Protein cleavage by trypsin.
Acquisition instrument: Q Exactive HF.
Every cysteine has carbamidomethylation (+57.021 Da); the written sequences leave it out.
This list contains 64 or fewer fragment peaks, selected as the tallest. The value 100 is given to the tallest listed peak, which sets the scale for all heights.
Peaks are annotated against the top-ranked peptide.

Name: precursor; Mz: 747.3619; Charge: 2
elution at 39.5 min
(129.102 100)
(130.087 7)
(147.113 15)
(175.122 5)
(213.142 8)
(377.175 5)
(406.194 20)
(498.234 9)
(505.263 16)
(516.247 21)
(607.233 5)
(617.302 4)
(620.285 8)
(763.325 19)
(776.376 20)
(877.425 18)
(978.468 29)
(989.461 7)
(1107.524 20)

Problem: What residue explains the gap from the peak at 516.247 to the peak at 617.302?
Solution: With a residue mass of 101.048, threonine (T) matches the gap of 101.055.

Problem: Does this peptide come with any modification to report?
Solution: Yes, it has cyclisation to pyroglutamate on the N-terminus.

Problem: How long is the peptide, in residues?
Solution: A total of 14 residues.

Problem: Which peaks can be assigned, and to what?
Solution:
129.102 → y1-H2O
130.087 → y1-NH3
147.113 → y1
406.194 → y4
498.234 → b4-H2O
505.263 → y5
516.247 → b4
617.302 → b5
620.285 → y6
776.376 → y8
877.425 → y9
978.468 → y10
989.461 → b9
1107.524 → y11

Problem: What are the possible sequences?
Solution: [-17.0265]-QFKETTGVDVSGDK [almost certain, 99%]

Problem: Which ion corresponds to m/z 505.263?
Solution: The annotation at m/z 505.263 is y5, which stands for the last 5 residues (VSGDK), charge 1+.